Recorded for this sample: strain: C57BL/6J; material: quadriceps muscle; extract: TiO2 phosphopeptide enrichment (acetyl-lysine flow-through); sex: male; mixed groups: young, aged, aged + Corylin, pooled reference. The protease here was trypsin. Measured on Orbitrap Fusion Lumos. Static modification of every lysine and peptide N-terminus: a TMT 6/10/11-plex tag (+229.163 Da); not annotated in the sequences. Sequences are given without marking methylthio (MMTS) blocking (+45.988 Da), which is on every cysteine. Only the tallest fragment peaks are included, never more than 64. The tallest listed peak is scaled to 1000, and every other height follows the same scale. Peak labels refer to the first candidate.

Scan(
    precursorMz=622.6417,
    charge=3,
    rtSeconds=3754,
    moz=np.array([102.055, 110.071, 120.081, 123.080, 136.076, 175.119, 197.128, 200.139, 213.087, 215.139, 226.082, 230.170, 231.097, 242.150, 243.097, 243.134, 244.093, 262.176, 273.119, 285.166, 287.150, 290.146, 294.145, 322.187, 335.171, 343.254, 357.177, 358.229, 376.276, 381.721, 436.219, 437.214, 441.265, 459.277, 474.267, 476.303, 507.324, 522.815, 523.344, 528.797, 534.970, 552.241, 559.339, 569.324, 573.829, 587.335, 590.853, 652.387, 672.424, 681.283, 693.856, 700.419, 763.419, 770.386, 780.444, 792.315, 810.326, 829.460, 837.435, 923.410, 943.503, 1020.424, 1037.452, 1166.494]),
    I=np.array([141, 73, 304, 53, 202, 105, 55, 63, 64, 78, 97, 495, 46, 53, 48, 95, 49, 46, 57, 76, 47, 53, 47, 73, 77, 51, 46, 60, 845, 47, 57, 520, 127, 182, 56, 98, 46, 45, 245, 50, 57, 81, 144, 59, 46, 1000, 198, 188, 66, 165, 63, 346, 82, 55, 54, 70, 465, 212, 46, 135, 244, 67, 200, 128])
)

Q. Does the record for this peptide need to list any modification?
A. Nope.

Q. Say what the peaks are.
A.
290.146,y2
437.214,y3
552.241,y4
681.283,y5
810.326,y6
923.410,y7
1037.452,y8
1166.494,y9
358.229,b2
459.277,b3
587.335,b4
700.419,b5
829.460,b6
943.503,b7
273.119,y2-NH3
792.315,y6-H2O
1020.424,y8-NH3
441.265,b3-H2O
569.324,b4-H2O
559.339,a4
672.424,a5
215.139,internal IE-CO
226.082,internal EN-H2O
242.150,internal QI
243.134,internal IE
244.093,internal EN
357.177,internal IEN
102.055,imm(E)
120.081,imm(F)
230.170,intact tag

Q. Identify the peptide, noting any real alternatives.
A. AGTQIENIEEDFRD
P(correct): 0.99
Alternative assignments: n/a

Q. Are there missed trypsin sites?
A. 1 left uncut: after R13.